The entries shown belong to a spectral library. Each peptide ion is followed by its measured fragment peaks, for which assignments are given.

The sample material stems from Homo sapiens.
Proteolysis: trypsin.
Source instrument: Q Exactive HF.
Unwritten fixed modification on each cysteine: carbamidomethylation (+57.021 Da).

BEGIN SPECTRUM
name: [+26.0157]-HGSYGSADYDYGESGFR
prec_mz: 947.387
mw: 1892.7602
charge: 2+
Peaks
136.075;210 immonium Y
136.086;969 a1
164.082;599 b1
175.119;339 y1
193.109;180 a2
210.026;250
221.103;801 b2
280.140;182 a3
308.135;657 b3
379.206;95 y3
443.203;295 a4
453.188;140 b4-H2O
466.241;466 y4
467.239;98
471.199;355 b4
528.221;265 b5
597.239;131 b6-H2O
615.254;158 b6
652.306;184 y6
668.274;83 b7-H2O
686.285;92 b7
702.379;234
801.318;447 b8
815.361;999 y7
873.418;117
930.398;176 y8
938.380;187 prec-H2O++
1061.392;82 b10-H2O
1079.405;414 b10
1093.459;604 y9
1208.490;217 y10
1279.521;201 y11
1366.556;232 y12
1423.579;488 y13
1428.538;118 b13
1429.516;105
1586.642;265 y14
1673.671;228 y15
1730.692;431 y16
1756.711;208
END SPECTRUM
How sure: 0.90

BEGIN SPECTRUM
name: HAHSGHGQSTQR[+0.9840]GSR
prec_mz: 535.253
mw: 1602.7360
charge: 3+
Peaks
111.076;82
136.088;72
138.068;63
164.083;65
166.062;45
175.120;148 y1
181.110;477 a2
186.088;51 int GQ
192.077;50
195.089;111 int GH
209.105;999 b2
225.100;119 int HS
282.121;82 int HSG
299.064;143
300.146;104
303.216;64
319.174;219 y3
328.154;138 b3-H2O
342.654;45 b7++
349.186;75
391.184;46
415.039;50
433.254;54
476.261;49 y4
490.218;101 b5
561.314;48
587.292;50 y5-NH3
599.283;49 a6
604.334;58
627.275;65 b6
662.360;48
684.306;50 b7
705.369;82 y6
749.393;110
775.371;78 y7-NH3
792.401;209 y7
920.453;43 y8
934.473;120
960.458;75 y9-NH3
977.481;128 y9
END SPECTRUM
How sure: 0.90

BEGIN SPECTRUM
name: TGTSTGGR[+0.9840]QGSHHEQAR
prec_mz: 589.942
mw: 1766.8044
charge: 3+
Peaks
131.082;397 a2
143.082;235
159.077;999 b2
161.093;159 int TS-CO
171.077;262 int TS-H2O
172.108;107
175.120;232 y1
189.088;173 int TS
214.119;340
216.098;107 int TGG
228.099;127
229.129;92 y2-NH3
232.130;91 a3
242.113;195 b3-H2O
246.157;110 y2
260.125;390 b3
301.152;93
311.136;177
329.146;214 b4-H2O
374.216;219 y3
412.182;125
461.217;94 y8++
503.259;275 y4
516.243;91 y9-H2O++
516.736;259 y9-NH3++
525.249;204 y9++
639.309;238
640.318;533 y5
652.299;261 y12-NH3++
660.812;322 y12++
689.832;269
702.824;193 y13-NH3++
711.338;184 y13++
733.349;213
746.340;121 y14-NH3++
754.853;173 y14++
777.376;221 y6
864.405;114 y7
921.428;365 y8
1049.487;332 y9
END SPECTRUM
How sure: 0.90